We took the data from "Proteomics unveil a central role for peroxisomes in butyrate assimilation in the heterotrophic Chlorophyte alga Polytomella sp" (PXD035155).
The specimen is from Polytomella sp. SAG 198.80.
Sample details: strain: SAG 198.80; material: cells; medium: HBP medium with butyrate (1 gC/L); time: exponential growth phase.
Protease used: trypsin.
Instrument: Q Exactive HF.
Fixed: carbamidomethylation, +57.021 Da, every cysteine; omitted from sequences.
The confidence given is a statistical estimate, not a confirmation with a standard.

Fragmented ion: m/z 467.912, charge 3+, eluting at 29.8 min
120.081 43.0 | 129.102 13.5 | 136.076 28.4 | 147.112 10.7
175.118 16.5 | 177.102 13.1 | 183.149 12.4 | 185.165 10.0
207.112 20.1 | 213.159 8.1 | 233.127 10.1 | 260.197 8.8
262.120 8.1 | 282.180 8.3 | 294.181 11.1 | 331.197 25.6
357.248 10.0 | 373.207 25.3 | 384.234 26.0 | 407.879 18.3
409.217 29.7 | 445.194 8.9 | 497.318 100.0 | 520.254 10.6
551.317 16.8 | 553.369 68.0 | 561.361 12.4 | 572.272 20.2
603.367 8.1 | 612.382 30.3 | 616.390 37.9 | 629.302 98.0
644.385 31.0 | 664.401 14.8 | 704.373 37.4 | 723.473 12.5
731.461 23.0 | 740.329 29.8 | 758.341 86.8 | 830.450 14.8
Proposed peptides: {"RINLFEGYYAR": "99%"}
PTMs: none
Formula: C65H96N18O17
Calculated mass: 1400.7201 Da
Matched intensity: 53%
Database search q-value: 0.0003
Protein match: threonine--tRNA ligase (PPAR00522_LOCUS19218, A0A7S0VMW3)
Residues: 48-58
Precursor neutral mass: 1400.714 Da
Order taken from the database: R1-N3, Y9-A10
Ion assignments:
ion	m/z
b4	497.318
y5	629.302
y6	758.341
immonium F	120.081
a5	616.390
b5	644.385
y6-H2O	740.329
y3	409.217
immonium Y	136.076
b3	384.234
y1	175.118
b7	830.450